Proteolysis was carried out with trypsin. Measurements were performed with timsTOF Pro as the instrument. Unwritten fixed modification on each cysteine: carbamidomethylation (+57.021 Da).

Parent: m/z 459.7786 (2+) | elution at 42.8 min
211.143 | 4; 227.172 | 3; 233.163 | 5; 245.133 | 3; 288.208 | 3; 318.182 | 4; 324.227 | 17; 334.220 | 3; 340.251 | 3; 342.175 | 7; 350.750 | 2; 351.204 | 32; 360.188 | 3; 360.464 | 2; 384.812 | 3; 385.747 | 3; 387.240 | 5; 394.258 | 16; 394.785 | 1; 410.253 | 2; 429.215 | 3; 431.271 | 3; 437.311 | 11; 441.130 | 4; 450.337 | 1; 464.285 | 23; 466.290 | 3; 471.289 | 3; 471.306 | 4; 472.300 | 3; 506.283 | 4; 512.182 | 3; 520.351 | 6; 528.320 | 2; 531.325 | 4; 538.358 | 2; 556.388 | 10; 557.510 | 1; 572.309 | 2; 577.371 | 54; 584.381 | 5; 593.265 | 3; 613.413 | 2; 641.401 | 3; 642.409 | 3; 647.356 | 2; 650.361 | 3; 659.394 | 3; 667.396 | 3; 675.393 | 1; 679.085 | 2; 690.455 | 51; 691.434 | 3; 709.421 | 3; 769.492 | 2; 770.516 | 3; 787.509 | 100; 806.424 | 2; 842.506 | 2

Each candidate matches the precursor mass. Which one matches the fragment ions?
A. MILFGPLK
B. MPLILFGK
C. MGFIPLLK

It's B: MPLILFGK. Count of matched b and y ions: 3 for A, 6 for B and 2 for C.

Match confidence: 0.99
Fragment annotation: 351.204 (y3), 464.285 (y4), 577.371 (y5), 690.455 (y6), 787.509 (y7), 394.258 (y7++), 385.747 (y7-NH3++), 211.143 (int PL), 318.182 (int LFG), 324.227 (int PLI), 437.311 (int PLIL), 584.381 (int PLILF), 641.401 (int PLILFG)